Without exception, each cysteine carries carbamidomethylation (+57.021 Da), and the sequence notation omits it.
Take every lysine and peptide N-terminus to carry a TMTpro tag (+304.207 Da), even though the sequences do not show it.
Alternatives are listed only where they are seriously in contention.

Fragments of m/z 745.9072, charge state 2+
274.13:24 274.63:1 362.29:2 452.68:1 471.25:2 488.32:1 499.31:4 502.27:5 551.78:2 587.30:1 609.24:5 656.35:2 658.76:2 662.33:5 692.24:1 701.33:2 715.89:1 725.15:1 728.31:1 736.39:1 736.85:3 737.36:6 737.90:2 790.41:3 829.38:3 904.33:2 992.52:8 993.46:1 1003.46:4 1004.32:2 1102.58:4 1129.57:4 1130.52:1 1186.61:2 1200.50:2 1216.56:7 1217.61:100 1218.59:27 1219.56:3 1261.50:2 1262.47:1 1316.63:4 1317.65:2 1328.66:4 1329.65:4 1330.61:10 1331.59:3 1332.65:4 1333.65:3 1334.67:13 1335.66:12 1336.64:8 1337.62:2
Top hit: GHYQNVVDVR
ID confidence: almost certain
Alternative assignments: none
Modifications: only the fixed ones | Chemical formula: C59[13C]7H104N18[15N]2O19 | Precursor mass error: +2.4 ppm | Residues the ladder does not order: N5-V6
Annotated peaks: 274.13 = y2 +VR | 488.32 = y4 +VD | 829.38 = y7 +QNV | 992.52 = y8 +Y | 1129.57 = y9 +H | 499.31 = b2 +GH | 662.33 = b3 +Y | 790.41 = b4 +Q | 1003.46 = b6 +NV | 502.27 = b6^2+ | 1102.58 = b7 +V | 551.78 = b7^2+ | 1217.61 = b8 +D | 1316.63 = b9 +V | 736.85 = p-H2O^2+ | 993.46 = y8 M+1 | 1004.32 = b6 M+1 | 1130.52 = y9 M+1 | 1218.59 = b8 M+1 | 1317.65 = b9 M+1

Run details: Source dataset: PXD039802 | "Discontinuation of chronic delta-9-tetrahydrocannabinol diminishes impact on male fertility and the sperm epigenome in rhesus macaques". The sample material stems from Macaca mulatta. The proteins underwent trypsin digestion. Instrument: Orbitrap Fusion. Fragment m/z values are accurate only to about 0.5.